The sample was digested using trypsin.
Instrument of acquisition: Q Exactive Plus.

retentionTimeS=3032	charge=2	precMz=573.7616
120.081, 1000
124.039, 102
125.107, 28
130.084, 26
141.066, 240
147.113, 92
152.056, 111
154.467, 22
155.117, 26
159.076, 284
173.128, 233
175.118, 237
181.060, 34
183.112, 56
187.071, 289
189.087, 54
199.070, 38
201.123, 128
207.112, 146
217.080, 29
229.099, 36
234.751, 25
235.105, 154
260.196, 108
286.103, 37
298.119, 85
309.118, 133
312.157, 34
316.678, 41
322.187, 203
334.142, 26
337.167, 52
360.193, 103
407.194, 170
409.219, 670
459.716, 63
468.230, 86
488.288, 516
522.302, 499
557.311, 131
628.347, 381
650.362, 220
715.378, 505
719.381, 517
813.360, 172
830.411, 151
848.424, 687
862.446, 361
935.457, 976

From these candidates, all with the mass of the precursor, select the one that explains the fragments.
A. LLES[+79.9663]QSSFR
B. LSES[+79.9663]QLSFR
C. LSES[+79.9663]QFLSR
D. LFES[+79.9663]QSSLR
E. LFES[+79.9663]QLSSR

Which one? B, LSES[+79.9663]QLSFR. Totals of matched b and y ions: 3 for A, 6 for B, 4 for C, 1 for D and 1 for E.

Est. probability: 0.99
Identified fragments: 175.118 = y1 | 322.187 = y2 | 409.219 = y3 | 522.302 = y4 | 650.362 = y5 | 201.123 = b2 | 316.678 = y5-H2O^2 | 719.381 = y6-H3PO4 | 360.193 = y6-H3PO4^2 | 848.424 = y7-H3PO4 | 935.457 = y8-H3PO4 | 468.230 = y8-H3PO4^2 | 183.112 = b2-H2O | 312.157 = b3-H2O | 173.128 = a2 | 189.087 = int. SE-CO | 199.070 = int. SE-H2O | 207.112 = int. SF-CO | 217.080 = int. SE | 235.105 = int. SF | 120.081 = F immonium